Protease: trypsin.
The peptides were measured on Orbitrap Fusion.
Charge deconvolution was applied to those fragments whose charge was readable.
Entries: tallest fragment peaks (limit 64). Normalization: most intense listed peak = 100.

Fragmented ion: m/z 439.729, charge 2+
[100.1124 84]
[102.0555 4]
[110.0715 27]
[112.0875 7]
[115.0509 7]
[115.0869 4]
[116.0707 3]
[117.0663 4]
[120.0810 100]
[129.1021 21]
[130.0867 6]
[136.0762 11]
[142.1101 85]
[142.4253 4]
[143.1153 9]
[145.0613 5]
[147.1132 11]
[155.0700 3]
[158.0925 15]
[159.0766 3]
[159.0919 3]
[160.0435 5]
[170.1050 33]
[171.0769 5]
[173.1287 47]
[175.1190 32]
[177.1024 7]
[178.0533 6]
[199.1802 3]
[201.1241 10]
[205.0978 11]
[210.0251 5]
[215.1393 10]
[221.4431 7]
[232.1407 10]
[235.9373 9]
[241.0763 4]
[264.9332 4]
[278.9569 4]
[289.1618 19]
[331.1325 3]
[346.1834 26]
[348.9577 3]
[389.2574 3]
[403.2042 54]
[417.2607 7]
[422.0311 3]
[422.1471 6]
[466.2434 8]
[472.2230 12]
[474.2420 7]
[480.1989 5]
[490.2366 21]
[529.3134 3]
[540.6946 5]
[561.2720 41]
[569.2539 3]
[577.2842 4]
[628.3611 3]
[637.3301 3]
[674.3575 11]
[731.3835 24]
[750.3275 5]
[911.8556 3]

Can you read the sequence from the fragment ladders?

The precursor m/z of 439.729 at charge 2+ translates to a neutral mass of 877.443 Da.

y ladder, read from the C-terminal end, beginning with water plus a proton (19.018):
y1 175.1190: +156.1012 = R
y2 232.1407: +57.0217 = G
y4 474.2420: +242.1013 = maybe N + Q; order not shown
y5 561.2720: +87.0300 = S
y6 674.3575: +113.0855 = L/I
y7 731.3835: +57.0260 = G
The whole peptide (MH+) lies 147.07 above the last y ion, matching F

These singly charged ions give only part of the sequence: FGLS[242.1013 Da]GR. Read L as L or I.

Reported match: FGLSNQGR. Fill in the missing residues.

Gap 242.1013 -> NQ (242.102)
The whole peptide comes to 877.441 Da, against 877.443 measured.

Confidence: 98%
Annotated peaks: [(112.0875, "R-NH3 immonium"), (120.0810, "F immonium"), (158.0925, "y(1)-NH3"), (175.1190, "y(1)"), (177.1024, "a(2)"), (205.0978, "b(2)"), (232.1407, "y(2)"), (474.2420, "y(4)"), (561.2720, "y(5)"), (674.3575, "y(6)"), (731.3835, "y(7)")]